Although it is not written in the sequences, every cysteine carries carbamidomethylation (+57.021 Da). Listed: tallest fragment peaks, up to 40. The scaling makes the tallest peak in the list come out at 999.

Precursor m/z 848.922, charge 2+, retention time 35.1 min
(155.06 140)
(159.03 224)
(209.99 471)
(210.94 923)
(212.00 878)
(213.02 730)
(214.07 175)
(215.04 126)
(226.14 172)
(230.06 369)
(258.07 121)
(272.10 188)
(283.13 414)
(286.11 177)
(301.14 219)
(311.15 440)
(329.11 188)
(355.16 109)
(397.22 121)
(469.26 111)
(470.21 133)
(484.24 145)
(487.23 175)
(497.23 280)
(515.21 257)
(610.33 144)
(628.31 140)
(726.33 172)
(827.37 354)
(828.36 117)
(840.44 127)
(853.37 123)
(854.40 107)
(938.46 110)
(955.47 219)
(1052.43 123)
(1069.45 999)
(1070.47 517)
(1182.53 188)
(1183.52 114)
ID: AGTVWINQTNQEEAK[Label:13C(6)15N(2)] [0.99]
PTMs: a heavy SILAC label on K15; Calculated monoisotopic mass: 1695.8308 Da; Explained intensity: 57%; Source protein: Aldehyde dehydrogenase [NAD(P)+] 2 (ALD3, P54114); Location: 455-469; Organism: Saccharomyces cerevisiae; Measured neutral mass: 1695.829 Da; Stretches of unproven order: A1-T3, N10-Q11
Interpreted peaks: y9 1069.45, y9 13C 1070.47, b4-H2O 311.15, b3 230.06, y7 827.37, b5-H2O 497.23, b5 515.21, imm(W) 159.03, a4 301.14, y8 955.47, y10 1182.53, b4 329.11, a5 487.23, y6 726.33, y2 226.14, y4 484.24, b6-H2O 610.33, b6 628.31, y1 155.06, b8-NH3 853.37, y9-NH3 1052.43, y7 13C 828.36, y10 13C 1183.52, y8-H2O^2+ 469.26, y8-NH3 938.46, y3 355.16

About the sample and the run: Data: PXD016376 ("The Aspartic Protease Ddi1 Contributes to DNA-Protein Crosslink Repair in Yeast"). Species sampled: Saccharomyces cerevisiae. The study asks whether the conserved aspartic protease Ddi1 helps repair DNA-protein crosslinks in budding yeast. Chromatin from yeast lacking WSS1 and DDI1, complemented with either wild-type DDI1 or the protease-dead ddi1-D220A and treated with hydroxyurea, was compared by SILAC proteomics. Sample conditions: material: chromatin fraction. The protease here was trypsin. Spectra from Orbitrap Fusion, fragmentation method HCD. Fragment m/z values are accurate only to about 0.5.